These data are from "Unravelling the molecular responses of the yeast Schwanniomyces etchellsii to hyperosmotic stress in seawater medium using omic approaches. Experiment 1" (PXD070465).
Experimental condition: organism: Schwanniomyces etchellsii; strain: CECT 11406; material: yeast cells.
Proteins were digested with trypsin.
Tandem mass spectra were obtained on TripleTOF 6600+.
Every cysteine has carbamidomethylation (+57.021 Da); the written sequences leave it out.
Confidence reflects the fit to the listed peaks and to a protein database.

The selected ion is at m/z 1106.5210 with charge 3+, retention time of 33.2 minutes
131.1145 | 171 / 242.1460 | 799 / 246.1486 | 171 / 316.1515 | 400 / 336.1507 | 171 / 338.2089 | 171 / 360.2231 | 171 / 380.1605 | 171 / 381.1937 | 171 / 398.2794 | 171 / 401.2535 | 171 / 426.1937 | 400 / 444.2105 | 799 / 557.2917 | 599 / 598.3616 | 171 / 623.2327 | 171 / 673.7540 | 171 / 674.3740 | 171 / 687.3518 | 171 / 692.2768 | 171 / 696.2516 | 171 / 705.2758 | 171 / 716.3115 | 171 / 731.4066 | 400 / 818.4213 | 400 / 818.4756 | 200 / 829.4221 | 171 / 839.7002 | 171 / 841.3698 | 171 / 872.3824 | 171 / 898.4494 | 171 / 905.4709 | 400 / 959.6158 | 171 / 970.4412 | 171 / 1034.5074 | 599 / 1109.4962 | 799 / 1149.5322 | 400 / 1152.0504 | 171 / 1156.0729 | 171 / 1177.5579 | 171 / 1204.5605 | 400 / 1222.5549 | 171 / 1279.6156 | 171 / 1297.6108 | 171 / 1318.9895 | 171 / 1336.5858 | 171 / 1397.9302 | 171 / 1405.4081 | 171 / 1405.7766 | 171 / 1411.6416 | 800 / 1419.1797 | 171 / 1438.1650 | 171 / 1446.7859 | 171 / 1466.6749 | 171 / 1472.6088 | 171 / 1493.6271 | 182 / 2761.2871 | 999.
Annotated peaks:
- 674.3740: y6
- 731.4066: y7
- 818.4213: y8
- 905.4709: y9
- 1034.5074: y10
- 1149.5322: y11
- 1411.6416: y13
- 2761.2871: y25
- 316.1515: b3
- 444.2105: b4
- 557.2917: b5
- 1279.6156: b11
- 426.1937: b4-18
- 898.4494: b8-18
Potential peptides:
* SDLQIPVYDTFSGQNLQDFDESSGETVVAR, strong, 90%
Modified residues: none
Mass error: +1.2 ppm
Share of listed intensity explained: 43%
Cleavages seen: 11 of 29